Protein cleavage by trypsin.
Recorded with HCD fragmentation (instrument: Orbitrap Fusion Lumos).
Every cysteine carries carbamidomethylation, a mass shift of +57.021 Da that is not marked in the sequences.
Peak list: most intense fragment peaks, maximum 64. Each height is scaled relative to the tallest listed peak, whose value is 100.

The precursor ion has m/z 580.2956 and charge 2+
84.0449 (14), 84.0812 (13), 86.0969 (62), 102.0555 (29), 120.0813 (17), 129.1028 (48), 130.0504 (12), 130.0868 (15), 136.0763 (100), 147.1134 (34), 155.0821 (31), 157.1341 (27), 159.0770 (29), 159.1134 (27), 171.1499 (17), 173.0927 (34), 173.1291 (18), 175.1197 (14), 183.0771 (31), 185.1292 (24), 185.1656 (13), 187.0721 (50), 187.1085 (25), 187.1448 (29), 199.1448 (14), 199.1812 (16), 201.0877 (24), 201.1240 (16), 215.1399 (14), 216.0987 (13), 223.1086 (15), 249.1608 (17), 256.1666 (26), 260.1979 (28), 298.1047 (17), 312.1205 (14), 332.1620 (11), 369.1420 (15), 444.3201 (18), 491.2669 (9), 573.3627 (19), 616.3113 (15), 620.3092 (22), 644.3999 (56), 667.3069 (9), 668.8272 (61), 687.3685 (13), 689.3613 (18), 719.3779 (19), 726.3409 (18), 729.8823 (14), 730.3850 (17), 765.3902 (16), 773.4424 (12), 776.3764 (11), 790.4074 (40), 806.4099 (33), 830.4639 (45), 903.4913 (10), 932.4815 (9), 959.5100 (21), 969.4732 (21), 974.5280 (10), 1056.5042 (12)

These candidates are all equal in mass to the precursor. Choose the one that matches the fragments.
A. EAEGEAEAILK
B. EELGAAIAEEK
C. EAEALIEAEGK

A, EAEGEAEAILK. The b and y ion matches total 9 for A, 1 for B and 4 for C.

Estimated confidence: secure
Peak annotations: 84.04 [immonium E-H2O] | 84.08 [immonium K-NH3] | 86.10 [immonium L/I] | 102.06 [a(1)] | 129.10 [y(1)-H2O] | 130.09 [y(1)-NH3] | 147.11 [y(1)] | 173.09 [a(2)] | 183.08 [b(2)-H2O] | 201.09 [b(2)] | 260.20 [y(2)] | 312.12 [b(3)-H2O] | 369.14 [b(4)-H2O] | 444.32 [y(4)] | 573.36 [y(5)] | 644.40 [y(6)] | 773.44 [y(7)] | 830.46 [y(8)] | 959.51 [y(9)]